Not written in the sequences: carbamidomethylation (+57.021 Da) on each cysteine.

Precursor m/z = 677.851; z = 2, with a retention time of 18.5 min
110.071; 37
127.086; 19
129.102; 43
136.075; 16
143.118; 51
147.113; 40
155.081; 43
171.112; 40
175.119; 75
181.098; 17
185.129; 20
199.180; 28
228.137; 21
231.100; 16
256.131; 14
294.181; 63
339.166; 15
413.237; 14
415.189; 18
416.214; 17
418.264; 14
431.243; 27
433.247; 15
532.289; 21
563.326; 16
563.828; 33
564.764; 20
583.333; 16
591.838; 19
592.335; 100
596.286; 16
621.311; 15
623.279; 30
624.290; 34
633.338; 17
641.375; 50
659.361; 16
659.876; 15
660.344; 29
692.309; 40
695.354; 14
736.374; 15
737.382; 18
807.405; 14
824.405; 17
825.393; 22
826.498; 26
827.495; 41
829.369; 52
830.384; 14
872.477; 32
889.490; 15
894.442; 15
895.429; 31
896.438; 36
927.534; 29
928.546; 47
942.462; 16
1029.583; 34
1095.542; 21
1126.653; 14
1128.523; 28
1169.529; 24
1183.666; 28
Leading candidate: LLGEIHCGSNVR (near certain)
Molecular formula: C56H95N19O18S
Monoisotopic mass: 1353.6823 Da
Bond coverage: 7 of 11
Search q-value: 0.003
Protein's organism: Bos taurus
Observed mass: 1353.687 Da
Stretches of unproven order: G3-E4, G8-V11
Explained peaks: 175.12 -> y1, 532.29 -> y5, 692.31 -> y6, 829.37 -> y7, 415.19 -> y7 2+, 942.46 -> y8, 1128.52 -> y10, 564.76 -> y10 2+, 621.31 -> y11 2+, 413.24 -> b4, 199.18 -> a2, 110.07 -> imm(H)
Looks chimeric with: GIGPTTGKPLHFK, 2+, precursor 676.89. Ions: 147.11 -> y1, 171.11 -> b2, 294.18 -> y2, 431.24 -> y3, 641.38 -> y5, 826.50 -> y7, 927.53 -> y8

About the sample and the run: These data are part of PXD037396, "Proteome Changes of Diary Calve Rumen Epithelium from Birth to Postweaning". The sample material stems from Bos taurus. Protein cleavage by trypsin. Setup: Q Exactive HF, HCD.